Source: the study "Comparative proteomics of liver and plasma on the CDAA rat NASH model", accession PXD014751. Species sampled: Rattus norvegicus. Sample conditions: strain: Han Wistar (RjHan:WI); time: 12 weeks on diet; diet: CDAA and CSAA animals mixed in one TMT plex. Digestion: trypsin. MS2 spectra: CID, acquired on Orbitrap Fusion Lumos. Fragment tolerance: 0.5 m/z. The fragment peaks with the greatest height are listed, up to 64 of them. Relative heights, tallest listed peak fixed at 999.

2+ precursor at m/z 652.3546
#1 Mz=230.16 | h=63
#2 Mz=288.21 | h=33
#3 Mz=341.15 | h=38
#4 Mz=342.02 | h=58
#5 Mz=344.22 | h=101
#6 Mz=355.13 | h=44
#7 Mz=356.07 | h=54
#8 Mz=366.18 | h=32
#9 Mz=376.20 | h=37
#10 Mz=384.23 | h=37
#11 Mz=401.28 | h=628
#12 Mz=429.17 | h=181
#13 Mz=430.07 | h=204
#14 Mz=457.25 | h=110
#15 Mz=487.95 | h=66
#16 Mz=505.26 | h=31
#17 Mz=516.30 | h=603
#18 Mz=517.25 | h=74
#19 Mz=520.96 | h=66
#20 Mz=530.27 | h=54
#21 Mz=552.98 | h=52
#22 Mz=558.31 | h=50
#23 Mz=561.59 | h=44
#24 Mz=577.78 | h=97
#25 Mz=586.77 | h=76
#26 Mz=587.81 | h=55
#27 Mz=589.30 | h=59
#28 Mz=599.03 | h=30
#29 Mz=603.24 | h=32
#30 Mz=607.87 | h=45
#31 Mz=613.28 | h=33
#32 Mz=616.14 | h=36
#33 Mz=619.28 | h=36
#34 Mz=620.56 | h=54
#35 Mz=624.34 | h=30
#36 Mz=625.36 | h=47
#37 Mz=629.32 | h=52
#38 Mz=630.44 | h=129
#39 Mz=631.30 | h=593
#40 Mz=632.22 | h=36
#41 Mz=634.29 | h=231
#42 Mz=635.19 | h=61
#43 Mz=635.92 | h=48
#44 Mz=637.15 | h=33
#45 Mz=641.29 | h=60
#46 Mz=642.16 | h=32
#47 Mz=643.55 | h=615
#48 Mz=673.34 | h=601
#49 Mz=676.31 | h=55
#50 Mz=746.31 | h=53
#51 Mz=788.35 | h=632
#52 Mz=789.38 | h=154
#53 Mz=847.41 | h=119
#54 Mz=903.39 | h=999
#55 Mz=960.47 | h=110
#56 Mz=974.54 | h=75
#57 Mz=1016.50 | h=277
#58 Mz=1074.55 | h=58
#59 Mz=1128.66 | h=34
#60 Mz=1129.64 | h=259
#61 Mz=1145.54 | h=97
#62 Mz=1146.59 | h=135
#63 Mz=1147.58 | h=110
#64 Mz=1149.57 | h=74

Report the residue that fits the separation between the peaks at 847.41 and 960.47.
It works out to 113.06, which fits leucine or isoleucine (L/I) (residue mass 113.08).

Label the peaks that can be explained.
  288.21 y2
  401.28 y3
  516.30 y4
  631.30 y5
  746.31 y6
  847.41 y7
  960.47 y8
  344.22 b1
  457.25 b2
  558.31 b3
  673.34 b4
  788.35 b5
  903.39 b6
  1016.50 b7
  1129.64 b8
  384.23 y3-NH3
  613.28 y5-H2O
  429.17 a2
  530.27 a3
  643.55 precursor-H2O^2
  517.25 y4 M+1
  632.22 y5 M+1
  789.38 b5 M+1

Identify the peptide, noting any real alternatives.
{"[TMT6plex]-NLTDDDLLR": "confident"}